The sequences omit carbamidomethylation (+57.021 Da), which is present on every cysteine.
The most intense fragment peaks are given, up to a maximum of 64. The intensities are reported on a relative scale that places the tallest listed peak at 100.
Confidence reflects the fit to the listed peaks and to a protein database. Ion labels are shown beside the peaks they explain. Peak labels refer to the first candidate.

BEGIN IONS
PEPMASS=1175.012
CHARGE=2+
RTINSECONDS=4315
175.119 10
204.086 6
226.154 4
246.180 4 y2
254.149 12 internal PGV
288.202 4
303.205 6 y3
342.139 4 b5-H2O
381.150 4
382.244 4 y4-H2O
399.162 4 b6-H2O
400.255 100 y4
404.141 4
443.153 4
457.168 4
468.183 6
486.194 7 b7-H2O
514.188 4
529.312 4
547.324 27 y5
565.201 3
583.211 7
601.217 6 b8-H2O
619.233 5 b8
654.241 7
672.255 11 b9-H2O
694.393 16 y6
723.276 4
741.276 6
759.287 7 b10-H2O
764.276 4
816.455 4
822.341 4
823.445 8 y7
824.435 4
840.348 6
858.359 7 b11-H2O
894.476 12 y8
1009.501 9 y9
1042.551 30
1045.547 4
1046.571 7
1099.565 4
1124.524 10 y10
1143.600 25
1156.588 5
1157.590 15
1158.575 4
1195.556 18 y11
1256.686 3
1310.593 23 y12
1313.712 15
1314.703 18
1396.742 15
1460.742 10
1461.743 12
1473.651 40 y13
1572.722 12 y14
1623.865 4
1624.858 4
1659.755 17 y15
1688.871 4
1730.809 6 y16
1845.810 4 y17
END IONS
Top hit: GTGSGGSDASVYDADDAEFFPGVK - very strong, 99%
Calculated monoisotopic mass: 2348.0081 Da
Cleavages seen: 16 of 23
From protein: Xylose isomerase (DPMN_174954, A0A9D4E4B6)
Protein positions: 10-33
Precursor neutral mass: 2348.009 Da
Order not fixed by the main ion series: G1-S7, V23-K24
Further peaks fit a co-eluting peptide: LTVEAM[Oxidation]NIM[Oxidation]GITPEEQSALLR (2+, m/z 1174.60): y1 175.12, y2 288.20, y7 816.46, y9 1042.55, y10 1143.60, y11 1256.69, y12 1313.71, y13 1460.74

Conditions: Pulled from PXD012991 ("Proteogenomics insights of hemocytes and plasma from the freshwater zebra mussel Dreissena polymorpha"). Sample from Dreissena polymorpha. Cleavage enzyme: trypsin. The mass spectrometer used for acquisition was Q Exactive.